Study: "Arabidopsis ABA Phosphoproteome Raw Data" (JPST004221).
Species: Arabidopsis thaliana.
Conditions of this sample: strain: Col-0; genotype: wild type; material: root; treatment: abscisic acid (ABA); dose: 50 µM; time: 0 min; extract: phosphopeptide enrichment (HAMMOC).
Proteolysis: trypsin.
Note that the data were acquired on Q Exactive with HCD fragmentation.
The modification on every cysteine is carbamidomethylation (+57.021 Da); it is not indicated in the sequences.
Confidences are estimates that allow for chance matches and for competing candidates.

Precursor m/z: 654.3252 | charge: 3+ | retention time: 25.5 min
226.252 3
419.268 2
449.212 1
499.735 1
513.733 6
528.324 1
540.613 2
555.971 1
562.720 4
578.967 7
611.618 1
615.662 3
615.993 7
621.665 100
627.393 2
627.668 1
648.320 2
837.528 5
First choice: AGS[+79.9663]RREEEEPIVQRPK
Posterior probability: 90%
Modified residues: phosphorylation on S3; Molecular formula: C78H134N27O30P; Theoretical neutral mass: 1959.9528 Da; Error: +0.5 ppm; Share of listed intensity explained: 84%; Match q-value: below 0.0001; Protein match: Casparian strip membrane protein 3 (CASP3, Q9ZQI2); Precursor neutral mass: 1959.954 Da
Fragment ions: 419.268 = y7++, 449.212 = b8-H3PO4++, 513.733 = b9-H3PO4++, 528.324 = y4, 555.971 = y13+++, 562.720 = b9++, 621.665 = precursor-H3PO4+++, 627.393 = y5, 648.320 = precursor-H2O+++, 837.528 = y7